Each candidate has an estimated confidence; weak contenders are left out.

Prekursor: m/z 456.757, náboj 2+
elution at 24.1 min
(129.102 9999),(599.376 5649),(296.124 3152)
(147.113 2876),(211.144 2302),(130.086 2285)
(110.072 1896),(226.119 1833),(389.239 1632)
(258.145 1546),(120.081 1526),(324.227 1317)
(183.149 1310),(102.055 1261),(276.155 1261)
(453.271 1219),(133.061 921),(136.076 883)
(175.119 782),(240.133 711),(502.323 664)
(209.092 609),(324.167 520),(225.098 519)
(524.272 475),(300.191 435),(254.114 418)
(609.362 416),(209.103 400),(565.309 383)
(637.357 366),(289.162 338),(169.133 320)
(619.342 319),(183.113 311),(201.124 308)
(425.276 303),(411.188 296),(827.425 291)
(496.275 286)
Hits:
#1 EPSPLLEK: 99%
Modified residues: none; Intensity explained: 76%; Precursor neutral mass: 911.499 Da; Residues the ladder does not order: E1-S3
Fragment matches: [(147.11, "y1 +K"), (276.16, "y2 +E"), (389.24, "y3 +L"), (502.32, "y4 +L"), (599.38, "y5 +P"), (300.19, "y5++"), (411.19, "b4"), (524.27, "b5 +L"), (637.36, "b6 +L"), (129.10, "y1-H2O"), (130.09, "y1-NH3"), (258.15, "y2-H2O"), (209.09, "b2-H2O"), (296.12, "b3-H2O"), (619.34, "b6-H2O"), (102.06, "a1"), (496.28, "a5"), (609.36, "a6"), (183.15, "internal-PL-CO"), (211.14, "internal-PL"), (324.23, "internal-PLL"), (453.27, "internal-PLLE")]

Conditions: Organisms in this study: Homo sapiens and Mycobacterium tuberculosis H37Rv. Sample details: material: exhaled breath condensate; extract: total protein, trypsin digest. The protein sample was treated with trypsin for digestion. Spectra were acquired on Q Exactive HF-X.